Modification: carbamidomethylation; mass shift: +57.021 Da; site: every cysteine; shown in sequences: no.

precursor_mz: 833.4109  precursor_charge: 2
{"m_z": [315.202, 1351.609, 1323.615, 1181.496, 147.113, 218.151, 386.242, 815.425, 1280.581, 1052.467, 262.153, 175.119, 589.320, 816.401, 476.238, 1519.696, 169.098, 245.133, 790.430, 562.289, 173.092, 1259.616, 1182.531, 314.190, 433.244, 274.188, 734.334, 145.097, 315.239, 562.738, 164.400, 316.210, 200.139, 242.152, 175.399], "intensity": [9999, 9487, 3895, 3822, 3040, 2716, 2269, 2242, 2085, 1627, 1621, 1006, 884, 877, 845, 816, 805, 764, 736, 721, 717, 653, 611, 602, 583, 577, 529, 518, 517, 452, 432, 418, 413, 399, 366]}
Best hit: TASFSESRADEVAPAK, probability 0.99
Mods: none; Share of listed intensity explained: 74%; Cleavages seen: 8 of 15; Measured neutral mass: 1664.807 Da
Assigned peaks:
y1	147.113
y2	218.151
y3	315.202
y4	386.242
y12	1259.616
b2	173.092
b10	1052.467
b11	1181.496
b12	1280.581
b13	1351.609
b15	1519.696
y2-H2O	200.139
a2	145.097
a13	1323.615
internal AP	169.098

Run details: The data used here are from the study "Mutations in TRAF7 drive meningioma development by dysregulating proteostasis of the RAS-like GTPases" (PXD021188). Organism: Homo sapiens. The study asks how loss of the E3 ubiquitin ligase TRAF7, mutated in meningioma, rewires the proteome of primary meningeal cells. These shotgun proteome runs likely compare TRAF7 knockdown (shTRAF7) with GFP control knockdown (shGFP), in triplicate. Experimental condition: material: primary meningeal cells; extract: tryptic digest, total proteome. Cleaved with trypsin. Analysis was carried out on Q Exactive HF.